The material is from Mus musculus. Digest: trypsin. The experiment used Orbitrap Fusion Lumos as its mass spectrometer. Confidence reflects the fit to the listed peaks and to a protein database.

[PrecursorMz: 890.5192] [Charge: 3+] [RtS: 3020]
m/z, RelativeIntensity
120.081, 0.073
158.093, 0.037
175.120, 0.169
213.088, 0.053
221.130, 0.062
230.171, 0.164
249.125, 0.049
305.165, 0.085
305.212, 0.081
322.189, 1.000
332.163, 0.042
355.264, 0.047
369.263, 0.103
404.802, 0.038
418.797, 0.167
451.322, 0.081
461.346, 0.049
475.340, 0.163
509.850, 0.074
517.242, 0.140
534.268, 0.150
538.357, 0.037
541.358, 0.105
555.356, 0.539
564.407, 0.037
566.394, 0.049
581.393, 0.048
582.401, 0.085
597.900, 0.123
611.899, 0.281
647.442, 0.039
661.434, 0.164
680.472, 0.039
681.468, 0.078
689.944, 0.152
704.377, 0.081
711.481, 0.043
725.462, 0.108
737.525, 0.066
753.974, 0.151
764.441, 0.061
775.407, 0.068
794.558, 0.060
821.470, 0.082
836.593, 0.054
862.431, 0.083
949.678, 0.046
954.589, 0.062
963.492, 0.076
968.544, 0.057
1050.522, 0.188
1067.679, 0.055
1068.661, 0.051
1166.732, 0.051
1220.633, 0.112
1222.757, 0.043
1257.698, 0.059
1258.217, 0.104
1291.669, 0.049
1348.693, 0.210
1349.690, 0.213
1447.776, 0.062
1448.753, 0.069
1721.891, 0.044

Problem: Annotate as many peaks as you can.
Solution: 175.120 (y1+), 322.189 (y2+), 534.268 (y4+), 704.377 (y6+), 775.407 (y7+), 963.492 (y9+), 1050.522 (y10+), 1220.633 (y12+), 1291.669 (y13+), 1348.693 (y14+), 737.525 (b1+), 369.263 (b1++), 836.593 (b2+), 418.797 (b2++), 949.678 (b3+), 475.340 (b3++), 555.356 (b4++), 611.899 (b5++), 661.434 (b6++), 689.944 (b7++), 725.462 (b8++), 753.974 (b9++), 158.093 (y1-NH3+), 305.165 (y2-NH3+), 517.242 (y4-NH3+), 213.088 (internal PD), 120.081 (imm F), 1349.690 (y14+ isotope)

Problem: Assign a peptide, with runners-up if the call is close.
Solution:
#1 (tmtpro)-K(tmtpro)VIC(cam)LVGAGISTSAGIPDFR: 0.99

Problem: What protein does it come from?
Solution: NAD-dependent protein deacetylase sirtuin-2 (Sirt2, Q8VDQ8), residues 78 to 97.

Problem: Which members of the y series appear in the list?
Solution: y1, y2, y4, y6, y7, y9, y10, y12, y13 and y14.